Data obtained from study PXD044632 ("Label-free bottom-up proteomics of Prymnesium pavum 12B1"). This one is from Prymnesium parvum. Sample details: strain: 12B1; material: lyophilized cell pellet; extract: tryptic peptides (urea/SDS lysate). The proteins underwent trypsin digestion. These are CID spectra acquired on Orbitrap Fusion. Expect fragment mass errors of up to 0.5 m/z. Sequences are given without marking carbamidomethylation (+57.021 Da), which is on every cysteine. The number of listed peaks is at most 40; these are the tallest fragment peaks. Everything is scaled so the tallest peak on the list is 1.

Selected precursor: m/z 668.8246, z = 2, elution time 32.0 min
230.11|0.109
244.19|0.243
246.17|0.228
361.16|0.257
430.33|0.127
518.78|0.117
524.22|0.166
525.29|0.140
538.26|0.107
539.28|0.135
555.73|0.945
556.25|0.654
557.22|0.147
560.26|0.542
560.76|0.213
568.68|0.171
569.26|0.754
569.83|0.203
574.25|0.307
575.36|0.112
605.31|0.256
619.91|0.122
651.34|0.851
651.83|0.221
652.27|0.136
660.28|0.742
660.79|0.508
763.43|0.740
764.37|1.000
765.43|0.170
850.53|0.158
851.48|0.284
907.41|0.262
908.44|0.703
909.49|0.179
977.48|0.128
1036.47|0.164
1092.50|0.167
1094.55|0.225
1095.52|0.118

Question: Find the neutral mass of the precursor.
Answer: 1335.635 Da = 2 × (m/z − 1.00728).

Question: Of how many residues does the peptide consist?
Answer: Residues: 13.

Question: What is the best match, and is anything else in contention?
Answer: VTTQGSPAAYDAR
Reliability: 0.99

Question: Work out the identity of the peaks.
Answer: y2+ 246.17, y3+ 361.16, b4+ 430.33, y4+ 524.22, b6-H2O+ 556.25, y11++ 569.26, b6+ 574.25, b6+ M+1 575.36, precursor-H2O++ 660.28, precursor-NH3++ 660.79, y7+ 763.43, y8+ 850.53, y9+ 907.41

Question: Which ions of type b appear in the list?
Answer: b4 and b6.

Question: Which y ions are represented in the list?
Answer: y2, y3, y4, y7, y8, y9 and y11.